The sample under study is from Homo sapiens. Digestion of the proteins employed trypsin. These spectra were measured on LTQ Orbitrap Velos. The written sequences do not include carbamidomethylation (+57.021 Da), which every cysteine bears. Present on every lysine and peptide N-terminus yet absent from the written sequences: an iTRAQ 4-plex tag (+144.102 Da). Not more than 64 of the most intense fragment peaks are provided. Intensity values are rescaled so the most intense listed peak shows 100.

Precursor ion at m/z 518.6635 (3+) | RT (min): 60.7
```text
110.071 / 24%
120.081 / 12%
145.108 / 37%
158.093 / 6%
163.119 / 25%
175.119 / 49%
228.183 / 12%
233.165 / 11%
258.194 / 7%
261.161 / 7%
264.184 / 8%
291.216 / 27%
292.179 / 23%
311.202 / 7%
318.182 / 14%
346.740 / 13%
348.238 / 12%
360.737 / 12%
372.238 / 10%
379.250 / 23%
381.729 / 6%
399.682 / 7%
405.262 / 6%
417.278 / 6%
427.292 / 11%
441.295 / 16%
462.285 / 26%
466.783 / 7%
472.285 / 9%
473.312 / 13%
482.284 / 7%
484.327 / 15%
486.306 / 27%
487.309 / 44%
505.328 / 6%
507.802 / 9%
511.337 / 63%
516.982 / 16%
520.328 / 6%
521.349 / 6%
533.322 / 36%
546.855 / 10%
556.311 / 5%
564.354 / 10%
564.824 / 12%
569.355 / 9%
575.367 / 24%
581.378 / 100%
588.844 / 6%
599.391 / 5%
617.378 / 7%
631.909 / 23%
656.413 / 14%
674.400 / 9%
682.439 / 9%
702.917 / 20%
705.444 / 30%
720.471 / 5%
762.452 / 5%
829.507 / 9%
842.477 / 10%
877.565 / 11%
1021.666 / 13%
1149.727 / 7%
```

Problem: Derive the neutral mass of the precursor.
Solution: It comes to 1552.969 Da, via (m/z − 1.00728) × 3.

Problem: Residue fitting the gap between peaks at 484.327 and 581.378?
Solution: The difference is 97.051, which corresponds to proline (P), residue mass 97.053.

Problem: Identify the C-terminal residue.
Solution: R = arginine.

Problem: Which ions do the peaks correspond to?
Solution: y1 175.12; y4 484.33; y5 581.38; y6 2+ 427.29; y8 1021.67; y8 2+ 511.34; y9 2+ 546.86; y10 1149.73; y10 2+ 575.37; y11 2+ 631.91; b1 292.18; b2 405.26; b3 462.29; b4 533.32; b7 2+ 487.31; y1-NH3 158.09; y5-NH3 564.35; a1 264.18; a4 505.33; internal PAK 441.30; Imm-F 120.08; whole tag 145.11

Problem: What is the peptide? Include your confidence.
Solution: FLGAPAKPPLVR
ID confidence: 99%
Next best: none

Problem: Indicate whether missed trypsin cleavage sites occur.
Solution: The peptide contains none.

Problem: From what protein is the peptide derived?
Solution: Signal transducer and activator of transcription 6 (STAT6, P42226), residues 301 to 312.

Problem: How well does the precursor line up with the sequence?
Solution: The m/z should be 518.6638 in theory, so the error is -0.7 ppm.